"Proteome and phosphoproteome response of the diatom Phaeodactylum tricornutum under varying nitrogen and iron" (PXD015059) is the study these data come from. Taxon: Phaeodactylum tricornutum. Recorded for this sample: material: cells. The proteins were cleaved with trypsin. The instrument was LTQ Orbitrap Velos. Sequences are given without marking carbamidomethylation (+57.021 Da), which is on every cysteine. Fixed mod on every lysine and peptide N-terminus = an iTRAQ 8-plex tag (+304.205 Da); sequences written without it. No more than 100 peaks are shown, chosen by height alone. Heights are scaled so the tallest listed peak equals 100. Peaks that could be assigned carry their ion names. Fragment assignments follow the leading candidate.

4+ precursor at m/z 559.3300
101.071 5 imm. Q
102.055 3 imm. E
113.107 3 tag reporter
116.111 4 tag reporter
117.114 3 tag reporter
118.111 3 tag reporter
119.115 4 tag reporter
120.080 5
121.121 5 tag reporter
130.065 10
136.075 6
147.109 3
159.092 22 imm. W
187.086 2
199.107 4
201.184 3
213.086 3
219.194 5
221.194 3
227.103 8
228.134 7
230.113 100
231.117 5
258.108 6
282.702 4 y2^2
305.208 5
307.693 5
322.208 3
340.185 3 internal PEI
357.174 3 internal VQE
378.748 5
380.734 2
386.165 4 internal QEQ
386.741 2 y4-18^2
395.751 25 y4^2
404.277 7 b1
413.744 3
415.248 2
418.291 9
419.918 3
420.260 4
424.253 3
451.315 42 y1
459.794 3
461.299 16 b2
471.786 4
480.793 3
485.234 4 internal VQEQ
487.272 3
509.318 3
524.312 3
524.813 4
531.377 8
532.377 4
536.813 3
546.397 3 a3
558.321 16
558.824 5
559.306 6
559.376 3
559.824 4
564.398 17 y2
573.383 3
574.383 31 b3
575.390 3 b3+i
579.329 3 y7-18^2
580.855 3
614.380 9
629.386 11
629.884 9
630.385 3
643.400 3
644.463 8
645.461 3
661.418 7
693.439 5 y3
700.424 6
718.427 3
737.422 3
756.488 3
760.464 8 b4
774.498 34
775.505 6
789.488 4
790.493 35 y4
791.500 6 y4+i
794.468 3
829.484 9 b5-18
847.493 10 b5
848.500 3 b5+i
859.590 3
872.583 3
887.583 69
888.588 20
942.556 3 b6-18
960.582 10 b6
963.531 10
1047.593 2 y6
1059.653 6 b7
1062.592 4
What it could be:
  VGLWSIVQEQPEIK (99%)
Explained intensity: 38%
Bonds covered: 12 of 13
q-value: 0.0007
Measured neutral mass: 2233.291 Da